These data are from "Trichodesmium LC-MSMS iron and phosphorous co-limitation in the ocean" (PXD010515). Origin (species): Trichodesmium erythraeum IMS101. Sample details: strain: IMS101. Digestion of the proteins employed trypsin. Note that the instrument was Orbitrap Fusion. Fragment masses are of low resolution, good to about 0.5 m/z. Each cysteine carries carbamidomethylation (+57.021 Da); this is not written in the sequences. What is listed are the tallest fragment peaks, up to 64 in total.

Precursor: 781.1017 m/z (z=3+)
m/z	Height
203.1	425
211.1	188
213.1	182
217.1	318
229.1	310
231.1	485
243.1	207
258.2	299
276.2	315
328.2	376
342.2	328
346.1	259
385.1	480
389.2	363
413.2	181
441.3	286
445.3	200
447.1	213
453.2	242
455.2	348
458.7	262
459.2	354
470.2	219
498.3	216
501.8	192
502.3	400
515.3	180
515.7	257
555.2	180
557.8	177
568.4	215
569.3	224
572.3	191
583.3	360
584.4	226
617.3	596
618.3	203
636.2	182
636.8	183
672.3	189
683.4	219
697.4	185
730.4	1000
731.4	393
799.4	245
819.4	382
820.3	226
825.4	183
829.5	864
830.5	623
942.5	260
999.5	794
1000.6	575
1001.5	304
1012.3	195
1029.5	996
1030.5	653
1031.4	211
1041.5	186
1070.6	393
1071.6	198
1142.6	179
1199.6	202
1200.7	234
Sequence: TEDTKPFPLIEAGLVLDIIEK (confident)
Modified residues: none
Mass error: +0.2 ppm
Share of listed intensity explained: 58%
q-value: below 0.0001
Source protein: Oxidoreductase-like (Tery_4981, Q10V29)
Residues: 303-323
Species: Trichodesmium erythraeum
Annotated peaks:
203.1,a2
213.1,b2-H2O
231.1,b2
258.2,y2-H2O
276.2,y2
346.1,b3
389.2,y3
447.1,b4
459.2,b8++
502.3,y4
515.7,b9++
572.3,b10++
617.3,y5
618.3,y5 M+1
636.2,b11++
672.3,b6
730.4,y6
731.4,y6 M+1
819.4,b7
820.3,b7 M+1
829.5,y7
942.5,y8
999.5,y9
1000.6,y9 M+1
1029.5,b9
1030.5,b9 M+1
1070.6,y10
1071.6,y10 M+1
1142.6,b10
1199.6,y11